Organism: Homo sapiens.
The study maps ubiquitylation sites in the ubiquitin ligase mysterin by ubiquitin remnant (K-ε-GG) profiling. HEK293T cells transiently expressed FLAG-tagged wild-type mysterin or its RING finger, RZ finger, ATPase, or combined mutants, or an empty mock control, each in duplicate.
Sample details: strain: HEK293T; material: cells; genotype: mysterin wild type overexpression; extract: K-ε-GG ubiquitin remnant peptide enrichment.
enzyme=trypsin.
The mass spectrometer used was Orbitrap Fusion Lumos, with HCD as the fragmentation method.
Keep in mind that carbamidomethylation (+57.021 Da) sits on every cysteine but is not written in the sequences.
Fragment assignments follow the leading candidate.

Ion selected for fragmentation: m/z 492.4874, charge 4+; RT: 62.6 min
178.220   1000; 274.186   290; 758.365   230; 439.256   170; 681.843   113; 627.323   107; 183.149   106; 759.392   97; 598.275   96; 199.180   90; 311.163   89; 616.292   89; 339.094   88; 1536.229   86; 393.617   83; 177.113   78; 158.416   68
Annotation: 274.186 -> y2, 598.275 -> b14³⁺, 627.323 -> y5, 758.365 -> y6
Peptide call: MK(+114.04)QFAQDFVMHTDVR 0.90
PTMs: a diglycine remnant of ubiquitin on K2
Calculated mass: 1965.9189 Da
Mass error: +0.8 ppm
Matched intensity: 25%
Backbone bonds with an ion: 4 of 14
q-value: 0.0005
From protein: Protein arginine N-methyltransferase 3 (PRMT3, O60678)
Residues: 186-200
Organism: Homo sapiens
Neutral mass: 1965.920 Da
Order not fixed by the main ion series: M1-V9, H11-D13